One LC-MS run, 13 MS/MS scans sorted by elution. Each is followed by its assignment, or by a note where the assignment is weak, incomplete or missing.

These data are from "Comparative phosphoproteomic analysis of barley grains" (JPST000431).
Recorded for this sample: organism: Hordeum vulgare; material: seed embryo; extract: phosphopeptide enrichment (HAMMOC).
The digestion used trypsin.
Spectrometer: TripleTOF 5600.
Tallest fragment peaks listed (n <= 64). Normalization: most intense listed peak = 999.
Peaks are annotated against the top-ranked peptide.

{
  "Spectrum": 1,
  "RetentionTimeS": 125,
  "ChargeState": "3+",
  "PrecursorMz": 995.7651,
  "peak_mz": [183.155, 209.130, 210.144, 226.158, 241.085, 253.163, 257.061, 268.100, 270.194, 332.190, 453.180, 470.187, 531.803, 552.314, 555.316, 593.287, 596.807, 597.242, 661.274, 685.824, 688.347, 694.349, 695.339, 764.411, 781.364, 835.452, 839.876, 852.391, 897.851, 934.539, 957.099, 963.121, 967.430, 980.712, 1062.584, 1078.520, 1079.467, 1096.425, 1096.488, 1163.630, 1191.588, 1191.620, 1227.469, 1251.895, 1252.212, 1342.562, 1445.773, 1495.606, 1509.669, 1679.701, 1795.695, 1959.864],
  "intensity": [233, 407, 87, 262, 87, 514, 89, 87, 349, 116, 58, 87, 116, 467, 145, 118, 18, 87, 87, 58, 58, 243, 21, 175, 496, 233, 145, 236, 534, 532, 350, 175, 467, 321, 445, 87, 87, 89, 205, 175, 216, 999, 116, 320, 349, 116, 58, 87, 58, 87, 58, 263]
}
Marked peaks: b(11)+ 1191.620 | y(17)++ 897.851 | b(2)-NH3+ 253.163 | y(8)+ 781.364 | y(10)+ 967.430 | b(10)+ 1062.584 | b(2)+ 270.194 | y(7)+ 694.349 | y(9)+ 852.391 | b(8)+ 835.452 | y(11)+ 1096.488 | b(7)+ 764.411 | precursor-H3PO4+++ 963.121 | a(11)+ 1163.630 | y(6)+ 593.287 | y(3)+ 332.190 | y(13)+ 1342.562 | y(11)-NH3+ 1079.467 | b(13)++ 688.347
Rank 1: LRPGQPDAVQEPSTS[Phospho]DMEDASTSSSGQK
Posterior probability: 45%
Runners-up: LRPGQPDAVQEPS[Phospho]TSDMEDASTSSSGQK (prob. 30%); LRPGQPDAVQEPST[Phospho]SDMEDASTSSSGQK (prob. 20%)

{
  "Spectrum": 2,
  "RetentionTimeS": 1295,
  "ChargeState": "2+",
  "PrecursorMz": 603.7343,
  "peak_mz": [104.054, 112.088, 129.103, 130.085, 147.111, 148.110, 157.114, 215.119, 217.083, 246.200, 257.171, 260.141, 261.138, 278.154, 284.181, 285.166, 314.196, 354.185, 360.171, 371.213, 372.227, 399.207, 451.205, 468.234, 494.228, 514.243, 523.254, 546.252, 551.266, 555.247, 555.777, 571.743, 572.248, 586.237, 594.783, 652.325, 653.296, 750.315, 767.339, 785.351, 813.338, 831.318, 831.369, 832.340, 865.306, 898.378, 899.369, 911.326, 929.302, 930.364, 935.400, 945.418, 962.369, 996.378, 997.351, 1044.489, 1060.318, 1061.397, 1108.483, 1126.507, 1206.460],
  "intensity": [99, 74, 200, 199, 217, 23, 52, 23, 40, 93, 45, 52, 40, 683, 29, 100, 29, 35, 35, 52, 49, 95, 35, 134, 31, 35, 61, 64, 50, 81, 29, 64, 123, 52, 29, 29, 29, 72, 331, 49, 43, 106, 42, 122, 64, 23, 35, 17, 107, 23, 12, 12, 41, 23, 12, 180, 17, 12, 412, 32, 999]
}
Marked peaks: precursor+ 1206.460 | y(2)+ 278.154 | y(1)+ 147.111 | y(1)-H2O+ 129.103 | y(1)-NH3+ 130.085 | b(4)-H3PO4+ 468.234 | b(7)+ 929.302 | b(2)+ 285.166 | immonium M 104.054 | b(3)+ 399.207 | y(2)-H2O+ 260.141 | a(3)+ 371.213 | a(2)+ 257.171 | b(8)-H3PO4+ 962.369 | y(4)+ 494.228 | b(7)-H2O+ 911.326
Rank 1: RQNS[Phospho]M[Oxidation]TDMK
Posterior probability: 98%
Bond coverage: 5 of 8; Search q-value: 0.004; Residues whose order the peaks leave open: R1-Q2, S4-M5, T6-D7

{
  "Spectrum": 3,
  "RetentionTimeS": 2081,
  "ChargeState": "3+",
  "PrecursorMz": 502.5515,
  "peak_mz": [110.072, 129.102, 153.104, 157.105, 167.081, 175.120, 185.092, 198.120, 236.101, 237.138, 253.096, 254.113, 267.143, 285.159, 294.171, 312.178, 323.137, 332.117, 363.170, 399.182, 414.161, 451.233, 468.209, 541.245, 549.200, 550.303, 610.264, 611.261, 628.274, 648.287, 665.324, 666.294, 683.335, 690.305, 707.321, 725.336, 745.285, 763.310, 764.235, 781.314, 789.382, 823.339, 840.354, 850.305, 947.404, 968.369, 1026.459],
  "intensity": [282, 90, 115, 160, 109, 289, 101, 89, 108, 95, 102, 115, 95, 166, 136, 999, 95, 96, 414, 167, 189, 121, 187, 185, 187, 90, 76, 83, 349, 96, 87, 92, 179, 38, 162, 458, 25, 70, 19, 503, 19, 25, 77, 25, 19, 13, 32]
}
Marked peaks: y(2)+ 312.178 | b(7)+ 781.314 | y(6)+ 725.336 | y(6)++ 363.170 | y(5)+ 628.274 | y(1)+ 175.120 | immonium H 110.072 | DPSN internal 414.161 | b(5)-H2O+ 549.200 | y(4)+ 541.245 | b(7)-H3PO4+ 683.335 | b(3)-H3PO4+ 285.159 | y(6)-H2O+ 707.321 | SP-H2O internal 167.081 | SP internal 185.092 | b(6)-H2O+ 648.287 | b(6)+ 666.294 | b(2)-H3PO4+ 198.120 | y(5)-NH3+ 611.261 | y(7)+ 840.354 | y(5)-H2O+ 610.264 | b(7)-H2O+ 763.310 | y(9)+ 1026.459 | y(7)-NH3+ 823.339 | b(9)-H2O+ 947.404
Rank 1: KS[Phospho]SPSVDPSNDHR
Posterior probability: 70%
Runners-up: KSS[Phospho]PSVDPSNDHR (prob. 25%)

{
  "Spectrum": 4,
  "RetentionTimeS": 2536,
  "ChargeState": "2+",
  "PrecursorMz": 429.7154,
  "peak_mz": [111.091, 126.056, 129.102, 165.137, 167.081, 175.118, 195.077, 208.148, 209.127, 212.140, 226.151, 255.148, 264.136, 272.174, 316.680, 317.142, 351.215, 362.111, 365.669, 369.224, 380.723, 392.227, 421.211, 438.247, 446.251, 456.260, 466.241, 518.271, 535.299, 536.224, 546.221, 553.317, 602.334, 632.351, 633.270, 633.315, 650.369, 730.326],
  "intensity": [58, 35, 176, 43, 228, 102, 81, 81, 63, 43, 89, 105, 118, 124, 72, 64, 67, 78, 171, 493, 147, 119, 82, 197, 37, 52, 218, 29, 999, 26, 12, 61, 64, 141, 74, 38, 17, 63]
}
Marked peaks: y(5)-H3PO4+ 535.299 | y(3)+ 369.224 | y(4)-H3PO4+ 438.247 | y(6)++ 365.669 | precursor-H3PO4++ 380.723 | y(6)-H3PO4+ 632.351 | y(2)+ 272.174 | b(4)-H3PO4+ 392.227 | y(2)-NH3+ 255.148 | y(1)+ 175.118 | b(2)+ 226.151 | b(2)-H2O+ 208.148 | PPS[Phospho] internal 362.111 | y(5)+ 633.270 | y(6)-H3PO4++ 316.680 | y(3)-H2O+ 351.215 | y(5)++ 317.142 | b(2)-NH3+ 209.127 | y(6)+ 730.326 | y(4)+ 536.224
Rank 1: KPPS[Phospho]PPR
Posterior probability: 98%
Bond coverage: 6 of 6; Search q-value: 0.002; Residues whose order the peaks leave open: none

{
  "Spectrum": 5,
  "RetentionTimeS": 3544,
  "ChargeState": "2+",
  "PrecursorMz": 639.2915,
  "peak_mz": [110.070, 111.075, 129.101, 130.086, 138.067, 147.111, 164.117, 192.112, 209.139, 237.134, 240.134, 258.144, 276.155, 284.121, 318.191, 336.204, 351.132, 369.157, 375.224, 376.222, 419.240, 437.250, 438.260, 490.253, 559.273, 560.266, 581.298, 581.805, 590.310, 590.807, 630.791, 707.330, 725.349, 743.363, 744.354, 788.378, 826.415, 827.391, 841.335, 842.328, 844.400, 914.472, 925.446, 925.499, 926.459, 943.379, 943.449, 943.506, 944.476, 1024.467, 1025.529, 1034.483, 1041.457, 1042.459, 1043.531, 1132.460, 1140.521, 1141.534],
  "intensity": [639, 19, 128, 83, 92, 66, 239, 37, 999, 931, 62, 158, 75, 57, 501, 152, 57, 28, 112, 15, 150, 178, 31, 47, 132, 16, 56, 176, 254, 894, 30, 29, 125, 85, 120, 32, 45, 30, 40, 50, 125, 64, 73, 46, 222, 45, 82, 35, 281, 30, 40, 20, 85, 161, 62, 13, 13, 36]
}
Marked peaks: a(2)+ 209.139 | b(2)+ 237.134 | immonium H 110.070 | b(3)-H2O+ 318.191 | precursor-H3PO4++ 590.310 | b(4)+ 437.250 | y(2)-H2O+ 258.144 | b(3)+ 336.204 | b(4)-H2O+ 419.240 | y(5)-H3PO4+ 559.273 | y(1)-H2O+ 129.101 | y(8)-H3PO4+ 844.400 | y(3)+ 375.224 | y(7)-H3PO4+ 743.363 | y(9)+ 1041.457 | y(1)-NH3+ 130.086 | y(2)+ 276.155 | y(1)+ 147.111 | y(4)+ 490.253 | y(7)+ 841.335 | immonium H iso1 111.075 | y(10)+ 1140.521
Rank 1: HVVTPSS[Phospho]DVEK
Posterior probability: 80%
Runners-up: HVVTPS[Phospho]SDVEK (prob. 15%)

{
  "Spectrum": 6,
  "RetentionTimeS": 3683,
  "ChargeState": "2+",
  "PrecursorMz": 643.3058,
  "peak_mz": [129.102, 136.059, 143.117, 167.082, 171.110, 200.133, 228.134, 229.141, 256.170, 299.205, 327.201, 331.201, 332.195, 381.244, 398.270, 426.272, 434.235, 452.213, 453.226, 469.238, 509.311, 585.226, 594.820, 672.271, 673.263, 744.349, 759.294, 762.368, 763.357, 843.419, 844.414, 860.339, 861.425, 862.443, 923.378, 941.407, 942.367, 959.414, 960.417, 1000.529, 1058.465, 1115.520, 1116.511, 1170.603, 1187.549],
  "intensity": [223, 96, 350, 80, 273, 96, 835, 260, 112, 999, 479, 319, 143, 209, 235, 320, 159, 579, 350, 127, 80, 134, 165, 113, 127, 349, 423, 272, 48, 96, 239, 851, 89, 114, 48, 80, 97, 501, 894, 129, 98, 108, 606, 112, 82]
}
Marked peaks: y(8)+ 860.339 | b(3)+ 228.134 | y(9)+ 959.414 | b(4)+ 327.201 | y(7)+ 759.294 | a(2)+ 143.117 | b(5)+ 426.272 | y(3)+ 331.201 | b(2)+ 171.110 | y(8)-H3PO4+ 762.368 | y(1)-H2O+ 129.102 | y(5)+ 585.226 | y(6)+ 672.271 | y(11)+ 1115.520 | y(10)+ 1058.465 | y(9)-NH3+ 942.367 | y(9)-H3PO4+ 861.425 | b(6)-H2O+ 509.311 | y(9)-H2O+ 941.407
Rank 1: VAGVVTSSSS[Phospho]PSK
Posterior probability: 70%
Runners-up: VAGVVTSSS[Phospho]SPSK (prob. 20%)

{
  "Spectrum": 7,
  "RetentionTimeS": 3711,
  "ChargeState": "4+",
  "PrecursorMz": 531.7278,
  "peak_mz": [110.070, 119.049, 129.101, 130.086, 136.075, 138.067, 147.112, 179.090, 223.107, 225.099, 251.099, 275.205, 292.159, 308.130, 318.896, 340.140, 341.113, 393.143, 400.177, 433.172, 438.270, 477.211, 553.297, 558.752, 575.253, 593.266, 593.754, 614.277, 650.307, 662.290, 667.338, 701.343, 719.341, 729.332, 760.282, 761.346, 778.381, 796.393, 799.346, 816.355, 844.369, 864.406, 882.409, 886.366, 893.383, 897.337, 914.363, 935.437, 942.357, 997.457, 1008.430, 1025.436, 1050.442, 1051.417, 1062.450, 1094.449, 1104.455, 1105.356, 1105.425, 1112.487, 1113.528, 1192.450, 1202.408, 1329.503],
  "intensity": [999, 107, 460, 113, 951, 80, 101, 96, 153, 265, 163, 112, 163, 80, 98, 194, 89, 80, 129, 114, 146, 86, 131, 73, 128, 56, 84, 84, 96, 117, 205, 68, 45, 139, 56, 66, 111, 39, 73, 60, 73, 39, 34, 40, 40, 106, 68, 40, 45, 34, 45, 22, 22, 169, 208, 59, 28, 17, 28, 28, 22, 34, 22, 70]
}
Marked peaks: immonium H 110.070 | immonium Y 136.075 | y(1)-H2O+ 129.101 | b(2)+ 225.099 | y(5)+ 667.338 | b(9)+ 1051.417 | y(3)+ 438.270 | y(4)+ 553.297 | b(7)-H3PO4++ 400.177 | PGYD internal 433.172 | y(1)-NH3+ 130.086 | y(2)+ 275.205 | y(6)-NH3+ 778.381 | b(7)+ 897.337 | y(1)+ 147.112 | y(5)-NH3+ 650.307 | b(9)-H3PO4++ 477.211 | y(10)++ 614.277 | b(10)-H3PO4++ 558.752 | b(7)-H3PO4+ 799.346 | b(11)+ 1329.503 | y(7)-NH3+ 893.383 | y(9)-H2O+ 1112.487
Rank 1: HSYGERS[Phospho]PGYDQNDYKK
Posterior probability: 95%
Bond coverage: 9 of 16; Residues whose order the peaks leave open: H1-S2, Y3-S7, P8-G9, Y10-D11

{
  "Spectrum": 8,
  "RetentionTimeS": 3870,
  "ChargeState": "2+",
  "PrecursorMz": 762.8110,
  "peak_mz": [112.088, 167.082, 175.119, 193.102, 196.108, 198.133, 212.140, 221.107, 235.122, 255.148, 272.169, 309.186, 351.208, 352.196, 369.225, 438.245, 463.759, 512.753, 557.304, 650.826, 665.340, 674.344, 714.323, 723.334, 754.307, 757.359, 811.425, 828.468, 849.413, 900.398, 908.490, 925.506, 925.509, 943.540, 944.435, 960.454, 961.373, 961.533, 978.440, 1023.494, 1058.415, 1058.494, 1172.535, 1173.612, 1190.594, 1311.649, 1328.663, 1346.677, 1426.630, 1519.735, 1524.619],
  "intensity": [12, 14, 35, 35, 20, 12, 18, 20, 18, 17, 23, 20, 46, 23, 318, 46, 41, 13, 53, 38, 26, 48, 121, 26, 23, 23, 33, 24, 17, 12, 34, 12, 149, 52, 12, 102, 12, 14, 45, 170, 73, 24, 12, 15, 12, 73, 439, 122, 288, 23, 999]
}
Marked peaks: precursor+ 1524.619 | y(3)+ 369.225 | y(8)+ 1023.494 | y(8)-H3PO4+ 925.509 | b(10)-H3PO4+ 1058.415 | y(4)-H3PO4+ 438.245 | y(1)+ 175.119 | y(7)-H3PO4+ 828.468 | y(2)+ 272.169 | y(3)-NH3+ 352.196 | precursor-NH3++ 754.307 | y(2)-NH3+ 255.148 | immonium R-NH3 112.088
Rank 1: GYGGS[Phospho]PPHRS[Phospho]PPR
Posterior probability: 75%
Runners-up: GY[Phospho]GGSPPHRS[Phospho]PPR (prob. 25%)

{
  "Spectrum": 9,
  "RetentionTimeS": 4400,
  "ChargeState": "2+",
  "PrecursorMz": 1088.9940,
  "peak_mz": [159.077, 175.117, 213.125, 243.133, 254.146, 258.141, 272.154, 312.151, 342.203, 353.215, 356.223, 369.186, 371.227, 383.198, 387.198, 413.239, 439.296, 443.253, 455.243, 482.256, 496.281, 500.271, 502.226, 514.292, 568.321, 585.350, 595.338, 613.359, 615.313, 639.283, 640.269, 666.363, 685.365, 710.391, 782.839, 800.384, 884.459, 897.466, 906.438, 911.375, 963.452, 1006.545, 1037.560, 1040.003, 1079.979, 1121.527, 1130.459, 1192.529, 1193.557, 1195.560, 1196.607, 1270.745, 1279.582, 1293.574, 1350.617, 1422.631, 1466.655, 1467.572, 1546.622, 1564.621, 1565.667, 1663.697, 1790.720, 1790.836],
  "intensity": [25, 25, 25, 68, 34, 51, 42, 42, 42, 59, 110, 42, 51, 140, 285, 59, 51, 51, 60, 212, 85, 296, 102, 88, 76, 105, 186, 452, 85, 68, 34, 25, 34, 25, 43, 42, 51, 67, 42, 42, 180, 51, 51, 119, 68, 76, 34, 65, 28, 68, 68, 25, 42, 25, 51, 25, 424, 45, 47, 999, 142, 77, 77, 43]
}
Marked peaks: y(13)+ 1564.621 | b(6)+ 613.359 | y(13)-H3PO4+ 1466.655 | y(3)+ 387.198 | b(6)-H2O+ 595.338 | precursor-H3PO4++ 1040.003 | b(3)+ 356.223 | y(4)+ 502.226 | b(5)+ 514.292 | b(5)-H2O+ 496.281 | y(5)+ 615.313 | y(14)+ 1663.697 | b(2)+ 243.133 | precursor-H2O++ 1079.979 | y(10)-H3PO4+ 1195.560 | LSAV internal 371.227 | b(4)+ 443.253 | b(9)+ 884.459 | y(13)-H2O+ 1546.622 | y(12)+ 1467.572 | y(3)-H2O+ 369.186 | y(7)+ 800.384 | y(16)++ 911.375 | y(9)+ 1130.459 | SA internal 159.077 | y(1)+ 175.117
Rank 1: LELSAVPSSYYS[Phospho]GQLDPDR
Posterior probability: 90%
Bond coverage: 13 of 18; Residues whose order the peaks leave open: L1-E2, Y11-S12, G13-Q14, P17-D18

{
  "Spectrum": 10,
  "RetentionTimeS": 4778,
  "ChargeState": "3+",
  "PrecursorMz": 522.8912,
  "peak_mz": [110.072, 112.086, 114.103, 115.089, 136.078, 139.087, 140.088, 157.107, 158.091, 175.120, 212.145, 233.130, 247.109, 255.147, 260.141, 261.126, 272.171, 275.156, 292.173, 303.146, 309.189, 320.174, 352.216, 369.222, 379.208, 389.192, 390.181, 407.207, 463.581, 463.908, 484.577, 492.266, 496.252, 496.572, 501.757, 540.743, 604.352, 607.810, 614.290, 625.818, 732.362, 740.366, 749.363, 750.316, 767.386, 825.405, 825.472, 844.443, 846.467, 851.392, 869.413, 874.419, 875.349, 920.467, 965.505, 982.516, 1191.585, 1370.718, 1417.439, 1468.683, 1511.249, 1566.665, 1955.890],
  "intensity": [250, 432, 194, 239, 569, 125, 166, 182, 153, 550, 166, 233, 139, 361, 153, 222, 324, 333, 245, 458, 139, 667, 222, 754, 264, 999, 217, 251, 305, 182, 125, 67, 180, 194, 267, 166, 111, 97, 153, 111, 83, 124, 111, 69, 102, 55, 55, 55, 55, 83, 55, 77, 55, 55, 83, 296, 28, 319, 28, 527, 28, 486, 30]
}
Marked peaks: b(3)-H2O+ 389.192 | y(3)+ 369.222 | b(2)+ 320.174 | immonium Y 136.078 | y(1)+ 175.120 | precursor+ 1566.665 | b(2)-NH3+ 303.146 | immonium R-NH3 112.086 | y(2)-NH3+ 255.147 | y(2)+ 272.171 | a(3)+ 379.208 | b(3)+ 407.207 | a(2)+ 292.173 | b(3)-NH3+ 390.181 | y(1)-NH3+ 158.091 | b(6)+ 875.349
Rank 1: RYSPQY[Phospho]RS[Phospho]PPR
Posterior probability: 50%
Runners-up: RYS[Phospho]PQYRS[Phospho]PPR (prob. 50%)

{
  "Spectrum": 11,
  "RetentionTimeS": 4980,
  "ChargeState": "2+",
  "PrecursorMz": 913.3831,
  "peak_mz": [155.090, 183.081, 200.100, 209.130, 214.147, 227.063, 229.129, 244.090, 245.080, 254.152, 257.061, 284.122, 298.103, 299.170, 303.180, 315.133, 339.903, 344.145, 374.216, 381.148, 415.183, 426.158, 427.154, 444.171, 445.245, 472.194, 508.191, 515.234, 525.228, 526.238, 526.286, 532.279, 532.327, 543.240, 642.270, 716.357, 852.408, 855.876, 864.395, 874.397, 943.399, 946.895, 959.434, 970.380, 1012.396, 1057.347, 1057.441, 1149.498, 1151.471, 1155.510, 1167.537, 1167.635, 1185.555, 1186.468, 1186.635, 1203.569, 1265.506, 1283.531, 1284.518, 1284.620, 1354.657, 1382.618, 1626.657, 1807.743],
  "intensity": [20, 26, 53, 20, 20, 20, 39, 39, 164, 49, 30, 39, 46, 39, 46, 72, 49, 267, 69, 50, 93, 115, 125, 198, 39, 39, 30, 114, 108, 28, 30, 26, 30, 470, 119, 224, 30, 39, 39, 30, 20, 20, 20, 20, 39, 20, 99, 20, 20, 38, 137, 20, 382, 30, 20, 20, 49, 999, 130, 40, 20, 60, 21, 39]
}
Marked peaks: y(13)+ 1283.531 | b(5)+ 543.240 | y(13)-H3PO4+ 1185.555 | DEV internal 344.145 | y(8)+ 716.357 | b(4)+ 444.171 | b(4)-NH3+ 427.154 | y(13)++ 642.270 | b(4)-H2O+ 426.158 | b(5)-H2O+ 525.228 | y(11)+ 1057.441 | b(3)+ 315.133 | y(4)+ 374.216 | y(14)+ 1382.618 | b(2)+ 200.100 | y(13)-H2O+ 1265.506 | b(3)-NH3+ 298.103 | y(3)+ 303.180 | y(14)-H3PO4+ 1284.620 | QD internal 244.090 | y(5)+ 445.245 | precursor-H3PO4++ 864.395 | y(12)+ 1186.468 | y(6)+ 532.279 | y(16)+ 1626.657 | b(9)+ 943.399 | y(10)+ 970.380
Rank 1: AQDEVPESSS[Phospho]PSSAAAGR
Posterior probability: 95%
Bond coverage: 13 of 17; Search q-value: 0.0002; Residues whose order the peaks leave open: A1-Q2, P11-S12, A16-R18

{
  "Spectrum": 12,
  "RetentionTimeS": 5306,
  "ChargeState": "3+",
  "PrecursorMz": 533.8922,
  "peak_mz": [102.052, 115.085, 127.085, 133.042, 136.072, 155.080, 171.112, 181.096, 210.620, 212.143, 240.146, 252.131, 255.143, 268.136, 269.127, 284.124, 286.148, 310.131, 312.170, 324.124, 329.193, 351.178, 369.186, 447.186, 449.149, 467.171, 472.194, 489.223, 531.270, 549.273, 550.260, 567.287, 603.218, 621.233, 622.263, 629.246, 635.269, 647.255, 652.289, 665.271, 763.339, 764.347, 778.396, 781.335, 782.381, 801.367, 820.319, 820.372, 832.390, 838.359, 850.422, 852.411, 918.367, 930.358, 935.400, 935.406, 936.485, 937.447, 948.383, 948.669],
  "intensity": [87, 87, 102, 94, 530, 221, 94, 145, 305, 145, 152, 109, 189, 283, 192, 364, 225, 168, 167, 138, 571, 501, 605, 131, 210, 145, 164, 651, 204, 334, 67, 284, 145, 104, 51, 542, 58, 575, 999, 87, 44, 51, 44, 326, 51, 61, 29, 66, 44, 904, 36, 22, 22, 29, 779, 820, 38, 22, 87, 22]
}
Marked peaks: y(5)+ 652.289 | y(7)+ 838.359 | y(8)+ 935.406 | y(4)+ 489.223 | b(3)-H3PO4+ 369.186 | b(5)-H2O+ 647.255 | y(3)+ 329.193 | PGE internal 284.124 | y(6)+ 781.335 | b(5)-H3PO4+ 567.287 | b(2)-H2O+ 268.136 | b(2)+ 286.148 | PG internal 155.080 | b(3)-H2O+ 449.149 | b(2)-NH3+ 269.127 | y(2)-NH3+ 255.143 | y(3)-NH3+ 312.170 | y(4)-NH3+ 472.194 | b(3)+ 467.171 | PGEY internal 447.186 | PG-CO internal 127.085 | immonium C(cam) 133.042 | b(5)+ 665.271 | b(8)+ 948.383 | y(5)-NH3+ 635.269 | b(8)-H3PO4+ 850.422 | b(8)-H2O+ 930.358 | y(8)-NH3+ 918.367
Rank 1: ERT[Phospho]PTPGEYC[Carbamidomethyl]GPR
Posterior probability: 98%
Bond coverage: 8 of 12; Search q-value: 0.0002; Residues whose order the peaks leave open: E1-R2, P4-T5, G11-R13

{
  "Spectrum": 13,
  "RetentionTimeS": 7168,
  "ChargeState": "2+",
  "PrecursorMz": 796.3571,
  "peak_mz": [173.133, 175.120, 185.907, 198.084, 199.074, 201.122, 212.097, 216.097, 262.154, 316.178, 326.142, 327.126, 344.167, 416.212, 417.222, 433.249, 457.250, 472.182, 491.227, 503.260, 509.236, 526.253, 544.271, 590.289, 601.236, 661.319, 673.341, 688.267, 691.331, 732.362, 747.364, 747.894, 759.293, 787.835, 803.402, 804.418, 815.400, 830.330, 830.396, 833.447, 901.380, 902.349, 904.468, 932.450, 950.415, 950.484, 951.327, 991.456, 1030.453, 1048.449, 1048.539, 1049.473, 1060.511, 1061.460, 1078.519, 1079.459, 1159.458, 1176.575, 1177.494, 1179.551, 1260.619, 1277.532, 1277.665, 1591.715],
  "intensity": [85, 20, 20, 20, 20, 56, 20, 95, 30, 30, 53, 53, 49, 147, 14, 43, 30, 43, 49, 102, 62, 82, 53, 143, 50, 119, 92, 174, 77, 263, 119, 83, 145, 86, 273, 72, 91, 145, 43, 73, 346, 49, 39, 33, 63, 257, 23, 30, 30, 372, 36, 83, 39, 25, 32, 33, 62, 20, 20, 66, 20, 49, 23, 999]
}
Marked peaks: precursor+ 1591.715 | y(10)+ 1048.449 | y(9)+ 901.380 | y(9)-H3PO4+ 803.402 | y(8)-H3PO4+ 732.362 | y(10)-H3PO4+ 950.484 | y(6)+ 688.267 | b(4)+ 416.212 | y(7)+ 759.293 | y(8)+ 830.330 | y(6)-H3PO4+ 590.289 | precursor-H3PO4++ 747.364 | y(7)-H3PO4+ 661.319 | y(5)-H3PO4+ 503.260 | NT internal 216.097 | b(6)-H2O+ 673.341 | b(8)-H2O+ 815.400 | precursor-NH3++ 787.835 | b(5)-H2O+ 526.253 | b(6)+ 691.331 | y(11)-NH3+ 1159.458 | b(2)+ 201.122 | b(5)+ 544.271 | y(5)+ 601.236 | NTQF internal 491.227 | y(12)+ 1277.532 | b(9)+ 904.468 | b(11)-H3PO4+ 1060.511 | y(11)-H3PO4+ 1078.519 | y(2)+ 262.154 | y(10)-H2O+ 1030.453 | y(1)+ 175.120
Rank 1: SLNTQFAAASS[Phospho]TASR
Posterior probability: 80%
Runners-up: SLNTQFAAASST[Phospho]ASR (prob. 15%)